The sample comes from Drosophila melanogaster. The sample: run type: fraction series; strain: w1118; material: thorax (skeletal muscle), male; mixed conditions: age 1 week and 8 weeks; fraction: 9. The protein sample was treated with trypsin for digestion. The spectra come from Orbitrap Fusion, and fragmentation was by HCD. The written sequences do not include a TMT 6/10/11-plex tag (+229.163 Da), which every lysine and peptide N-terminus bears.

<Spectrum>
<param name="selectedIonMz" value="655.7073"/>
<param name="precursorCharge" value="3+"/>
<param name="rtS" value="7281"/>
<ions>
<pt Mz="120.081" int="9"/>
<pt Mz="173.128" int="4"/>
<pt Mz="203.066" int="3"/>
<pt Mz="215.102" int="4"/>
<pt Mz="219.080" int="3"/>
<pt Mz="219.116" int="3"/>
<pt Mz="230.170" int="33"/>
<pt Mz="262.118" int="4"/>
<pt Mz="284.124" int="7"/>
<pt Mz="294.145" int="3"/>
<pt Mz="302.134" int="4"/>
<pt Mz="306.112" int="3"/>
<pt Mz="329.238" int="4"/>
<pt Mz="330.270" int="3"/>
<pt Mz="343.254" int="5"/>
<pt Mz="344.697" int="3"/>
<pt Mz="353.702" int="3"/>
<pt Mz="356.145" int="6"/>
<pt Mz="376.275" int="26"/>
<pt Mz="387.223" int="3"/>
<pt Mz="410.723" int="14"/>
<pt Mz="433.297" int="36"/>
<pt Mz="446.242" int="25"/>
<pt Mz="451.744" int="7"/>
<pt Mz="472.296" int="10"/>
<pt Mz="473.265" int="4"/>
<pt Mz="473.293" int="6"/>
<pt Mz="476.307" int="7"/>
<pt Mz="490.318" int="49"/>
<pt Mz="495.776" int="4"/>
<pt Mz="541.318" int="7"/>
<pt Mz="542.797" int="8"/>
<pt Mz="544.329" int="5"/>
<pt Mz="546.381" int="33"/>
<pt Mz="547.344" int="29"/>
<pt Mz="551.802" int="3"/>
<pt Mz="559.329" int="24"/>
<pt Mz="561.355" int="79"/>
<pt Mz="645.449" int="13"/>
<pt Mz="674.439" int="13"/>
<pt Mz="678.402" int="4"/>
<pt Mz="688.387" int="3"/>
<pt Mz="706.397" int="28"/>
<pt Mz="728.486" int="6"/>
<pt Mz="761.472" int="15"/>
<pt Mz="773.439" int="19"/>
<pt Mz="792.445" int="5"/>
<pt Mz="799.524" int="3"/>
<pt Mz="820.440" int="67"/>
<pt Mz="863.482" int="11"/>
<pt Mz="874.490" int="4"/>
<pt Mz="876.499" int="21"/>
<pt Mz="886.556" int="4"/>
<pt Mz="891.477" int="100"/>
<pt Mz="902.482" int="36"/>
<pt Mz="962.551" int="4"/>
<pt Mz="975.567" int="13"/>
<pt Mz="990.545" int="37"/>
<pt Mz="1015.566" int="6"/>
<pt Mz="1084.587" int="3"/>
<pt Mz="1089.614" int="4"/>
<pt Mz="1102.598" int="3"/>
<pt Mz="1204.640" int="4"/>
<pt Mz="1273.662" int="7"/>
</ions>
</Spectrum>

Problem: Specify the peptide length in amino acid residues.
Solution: Length: 14 residues.

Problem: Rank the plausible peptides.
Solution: LESFNAVVDSLANK
ID confidence: 99%

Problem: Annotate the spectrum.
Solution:
376.275,y1
490.318,y2
561.355,y3
674.439,y4
761.472,y5
876.499,y6
975.567,y7
343.254,b1
472.296,b2
559.329,b3
706.397,b4
820.440,b5
891.477,b6
990.545,b7
1089.614,b8
1204.640,b9
473.293,y2-NH3
544.329,y3-NH3
541.318,b3-H2O
688.387,b4-H2O
1273.662,b10-H2O
678.402,a4
792.445,a5
863.482,a6
962.551,a7
203.066,int. DS
215.102,int. VD
262.118,int. FN
284.124,int. VDS-H2O
302.134,int. VDS
120.081,imm F
230.170,whole tag
Probable co-eluting peptide: VFAPEEISAM(ox)VLGK/3 at m/z 655.71, with y2 433.297, b2 476.307, y3 546.381, b3 547.344, y4 645.449, b5 773.439, b6 902.482, b7 1015.566, b8 1102.598